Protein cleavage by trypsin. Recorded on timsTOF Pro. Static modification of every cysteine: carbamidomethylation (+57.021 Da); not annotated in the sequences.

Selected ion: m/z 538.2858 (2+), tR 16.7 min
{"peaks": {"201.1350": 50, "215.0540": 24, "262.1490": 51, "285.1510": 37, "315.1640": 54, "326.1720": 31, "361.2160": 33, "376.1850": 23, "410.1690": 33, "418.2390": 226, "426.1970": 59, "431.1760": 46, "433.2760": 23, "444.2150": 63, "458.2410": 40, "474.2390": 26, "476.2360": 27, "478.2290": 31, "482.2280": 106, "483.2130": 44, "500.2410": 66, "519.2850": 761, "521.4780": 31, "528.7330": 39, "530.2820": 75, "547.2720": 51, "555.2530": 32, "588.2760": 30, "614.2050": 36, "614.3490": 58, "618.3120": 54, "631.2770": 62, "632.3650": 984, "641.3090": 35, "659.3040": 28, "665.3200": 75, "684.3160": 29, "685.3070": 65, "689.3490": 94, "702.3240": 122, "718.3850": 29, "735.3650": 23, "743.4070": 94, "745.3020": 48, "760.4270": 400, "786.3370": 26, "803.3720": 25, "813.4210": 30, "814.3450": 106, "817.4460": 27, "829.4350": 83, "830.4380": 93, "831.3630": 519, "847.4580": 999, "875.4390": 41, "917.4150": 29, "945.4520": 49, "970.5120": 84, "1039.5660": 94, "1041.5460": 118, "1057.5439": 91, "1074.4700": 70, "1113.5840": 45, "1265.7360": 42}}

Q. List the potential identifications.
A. DLSQLTGVSR, confident, 99%

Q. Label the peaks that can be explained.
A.
mz,ion
262.1490,y2
361.2160,y3
418.2390,y4
426.1970,b4-18
519.2850,y5
632.3650,y6
641.3090,b6-17
743.4070,y7-17
760.4270,y7
830.4380,y8-17
847.4580,y8